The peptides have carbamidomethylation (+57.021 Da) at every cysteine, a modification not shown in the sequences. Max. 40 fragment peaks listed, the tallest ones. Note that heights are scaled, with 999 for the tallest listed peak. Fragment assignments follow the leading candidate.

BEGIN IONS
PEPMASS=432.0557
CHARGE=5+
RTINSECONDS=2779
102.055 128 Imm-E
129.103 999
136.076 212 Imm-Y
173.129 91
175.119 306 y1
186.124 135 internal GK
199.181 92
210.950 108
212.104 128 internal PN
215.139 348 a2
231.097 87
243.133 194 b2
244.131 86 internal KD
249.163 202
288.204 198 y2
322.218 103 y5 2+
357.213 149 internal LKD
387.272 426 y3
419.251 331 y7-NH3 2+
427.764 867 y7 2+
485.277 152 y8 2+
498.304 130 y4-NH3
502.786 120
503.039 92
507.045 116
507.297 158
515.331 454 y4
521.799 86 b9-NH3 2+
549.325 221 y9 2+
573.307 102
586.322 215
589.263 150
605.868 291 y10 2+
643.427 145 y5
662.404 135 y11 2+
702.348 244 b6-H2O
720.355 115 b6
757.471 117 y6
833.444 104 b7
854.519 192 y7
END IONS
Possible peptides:
1. LEEGKYLILKDPNKQVIR | 0.99
Chemical formula: C98H166N26O28 | Error: +2.6 ppm | Species: Homo sapiens | Residues the ladder does not order: L1-E2, E3-Y6

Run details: The sample under study is from Homo sapiens. Recorded for this sample: extract: whole proteome; method: triplex SILAC (light/medium/heavy), basic reversed-phase fractionation, Q Exactive; silac mix: light DMSO, medium lenalidomide 1 uM, heavy lenalidomide 10 uM; fraction: 10. Digestion of the proteins employed trypsin. Peptide fragmentation: HCD.